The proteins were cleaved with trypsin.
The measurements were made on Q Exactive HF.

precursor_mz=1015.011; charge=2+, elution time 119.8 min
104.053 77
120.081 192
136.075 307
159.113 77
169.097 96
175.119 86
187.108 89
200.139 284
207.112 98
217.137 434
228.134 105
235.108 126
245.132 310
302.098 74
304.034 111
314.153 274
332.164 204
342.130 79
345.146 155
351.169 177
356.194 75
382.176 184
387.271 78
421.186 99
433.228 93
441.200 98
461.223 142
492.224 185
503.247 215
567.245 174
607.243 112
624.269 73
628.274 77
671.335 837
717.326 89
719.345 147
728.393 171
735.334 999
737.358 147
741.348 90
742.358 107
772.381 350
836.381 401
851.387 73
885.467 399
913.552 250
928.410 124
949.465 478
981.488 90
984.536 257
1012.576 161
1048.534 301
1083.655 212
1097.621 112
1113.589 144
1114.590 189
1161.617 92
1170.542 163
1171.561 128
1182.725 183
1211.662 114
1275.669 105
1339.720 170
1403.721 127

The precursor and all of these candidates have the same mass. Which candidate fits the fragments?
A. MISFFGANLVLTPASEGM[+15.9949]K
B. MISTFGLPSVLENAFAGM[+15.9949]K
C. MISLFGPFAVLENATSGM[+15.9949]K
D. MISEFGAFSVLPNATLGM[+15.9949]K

It's A: MISFFGANLVLTPASEGM[+15.9949]K.

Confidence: 0.99
Fragment ions: y3 = 351.169; y5 = 567.245; y7 = 735.334; y8 = 836.381; y9 = 949.465; y10 = 1048.534; y11 = 1161.617; y12 = 1275.669; y14 = 1403.721; b2 = 245.132; b3 = 332.164; b9 = 981.488; y5-CH4SO = 503.247; y7-CH4SO = 671.335; y7-H2O = 717.326; y8-CH4SO = 772.381; y9-CH4SO = 885.467; y10-CH4SO = 984.536; y11-CH4SO = 1097.621; y12-CH4SO = 1211.662; y14-CH4SO = 1339.720; b3-H2O = 314.153; b4-H2O = 461.223; a2 = 217.137; int GANL = 356.194; int SFF = 382.176; Imm-M = 104.053; Imm-F = 120.081